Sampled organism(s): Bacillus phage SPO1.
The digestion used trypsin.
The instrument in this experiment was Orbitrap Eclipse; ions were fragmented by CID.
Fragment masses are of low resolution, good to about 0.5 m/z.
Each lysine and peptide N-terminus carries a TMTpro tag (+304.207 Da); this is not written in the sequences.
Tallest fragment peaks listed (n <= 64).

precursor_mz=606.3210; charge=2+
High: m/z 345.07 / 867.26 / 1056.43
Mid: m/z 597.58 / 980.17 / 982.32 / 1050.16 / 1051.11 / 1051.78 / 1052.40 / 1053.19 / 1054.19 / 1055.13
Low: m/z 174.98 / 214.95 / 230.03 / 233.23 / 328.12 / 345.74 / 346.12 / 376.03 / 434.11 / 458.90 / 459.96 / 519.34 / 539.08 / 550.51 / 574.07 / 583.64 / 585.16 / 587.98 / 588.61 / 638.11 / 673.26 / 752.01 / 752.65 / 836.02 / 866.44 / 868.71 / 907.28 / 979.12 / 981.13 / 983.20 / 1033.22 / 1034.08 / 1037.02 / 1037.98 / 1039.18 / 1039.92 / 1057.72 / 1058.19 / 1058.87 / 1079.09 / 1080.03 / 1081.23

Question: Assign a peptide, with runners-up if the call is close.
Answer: AM[+31.9898]VNDIGR
Confidence: good, 90%

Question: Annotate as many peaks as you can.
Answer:
b5 867.26
y3 345.07
b6 980.17
b2 539.08
b3 638.11
b1 376.03
y2-NH3 214.95
y1 174.98
y5 574.07
y6 673.26
b6 isotope 981.13

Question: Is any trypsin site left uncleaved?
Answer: Count: 0.

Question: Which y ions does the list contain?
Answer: y1, y3, y5 and y6.

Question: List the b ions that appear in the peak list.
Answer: b1, b2, b3, b5 and b6.